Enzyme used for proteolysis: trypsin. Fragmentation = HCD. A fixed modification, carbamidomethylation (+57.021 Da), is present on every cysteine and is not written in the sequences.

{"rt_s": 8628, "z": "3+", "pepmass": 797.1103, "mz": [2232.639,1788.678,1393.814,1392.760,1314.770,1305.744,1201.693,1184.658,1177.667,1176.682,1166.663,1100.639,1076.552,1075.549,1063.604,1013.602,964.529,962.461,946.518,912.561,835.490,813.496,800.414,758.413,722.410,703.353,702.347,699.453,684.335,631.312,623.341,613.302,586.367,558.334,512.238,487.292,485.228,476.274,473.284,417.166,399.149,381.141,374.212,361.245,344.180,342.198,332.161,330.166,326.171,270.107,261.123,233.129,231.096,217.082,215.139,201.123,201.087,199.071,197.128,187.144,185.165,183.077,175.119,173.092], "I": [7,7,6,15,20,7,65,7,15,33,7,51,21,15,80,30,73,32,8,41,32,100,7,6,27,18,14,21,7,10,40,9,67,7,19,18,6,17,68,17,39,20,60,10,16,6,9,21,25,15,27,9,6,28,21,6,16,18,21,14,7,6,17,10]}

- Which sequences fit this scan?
  LTEMGVAPYIITSTVNLIVAQR
Confidence in the match: 0.99

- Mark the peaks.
  175.119 y1
374.212 y3
473.284 y4
586.367 y5
699.453 y6
813.496 y7
912.561 y8
1013.602 y9
1100.639 y10
1201.693 y11
1314.770 y12
215.139 b2
344.180 b3
631.312 b6
702.347 b7
962.461 b9
1075.549 b10
1184.658 y11-NH3
835.490 y15-H2O++
197.128 b2-H2O
326.171 b3-H2O
613.302 b6-H2O
684.335 b7-H2O
187.144 a2
201.123 int(TV)
231.096 int(TE)
233.129 int(PY-CO)
261.123 int(PY)
332.161 int(APY)
487.292 int(PYII)

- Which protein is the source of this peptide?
  Type II secretion system protein GspE (AZI85_12685, A0A150WBC5, Bdellovibrio bacteriovorus), residues 430 to 451 (not unique: other genes encoding it, 3).

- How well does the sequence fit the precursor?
  By calculation the m/z is 797.1102, which means an error of +0.2 ppm.

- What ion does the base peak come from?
  That's y7 at m/z 813.496, in other words the last 7 residues (NLIVAQR), charge 1+.